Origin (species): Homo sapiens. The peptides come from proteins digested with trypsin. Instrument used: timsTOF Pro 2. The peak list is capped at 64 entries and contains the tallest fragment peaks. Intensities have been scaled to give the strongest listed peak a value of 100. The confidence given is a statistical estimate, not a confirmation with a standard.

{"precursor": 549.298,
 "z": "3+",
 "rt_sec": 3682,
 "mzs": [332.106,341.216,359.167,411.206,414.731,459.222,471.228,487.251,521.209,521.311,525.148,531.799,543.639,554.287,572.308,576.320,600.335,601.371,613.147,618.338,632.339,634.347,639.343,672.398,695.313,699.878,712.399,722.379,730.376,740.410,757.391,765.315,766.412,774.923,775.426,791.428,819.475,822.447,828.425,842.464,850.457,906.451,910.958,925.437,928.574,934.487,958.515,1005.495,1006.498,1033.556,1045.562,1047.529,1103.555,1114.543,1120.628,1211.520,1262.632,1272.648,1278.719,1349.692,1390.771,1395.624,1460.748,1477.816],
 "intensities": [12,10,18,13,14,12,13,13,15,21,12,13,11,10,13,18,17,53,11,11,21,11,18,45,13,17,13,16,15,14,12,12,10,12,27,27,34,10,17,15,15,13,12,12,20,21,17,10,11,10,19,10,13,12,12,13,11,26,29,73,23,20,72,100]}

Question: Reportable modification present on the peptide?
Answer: No modifications to list.

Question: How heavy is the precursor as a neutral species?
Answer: Applying (m/z − 1.00728) × 3 yields 1644.872 Da.

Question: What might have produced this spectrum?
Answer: PASLGTGKDFAGIQVGK
Estimated probability: 99%

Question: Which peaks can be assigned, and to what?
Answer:
1477.816 y15
1460.748 y15-NH3
601.371 y6
672.398 y7
819.475 y8
1390.771 y14
934.487 y9
1045.562 y10-NH3
639.343 y13^2
712.399 b8
531.799 y10^2
774.923 y16^2
341.216 internal-IQV
766.412 y16-NH3^2

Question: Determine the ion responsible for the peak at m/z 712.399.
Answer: m/z 712.399: b8, the first 8 residues (PASLGTGK), charge 1+.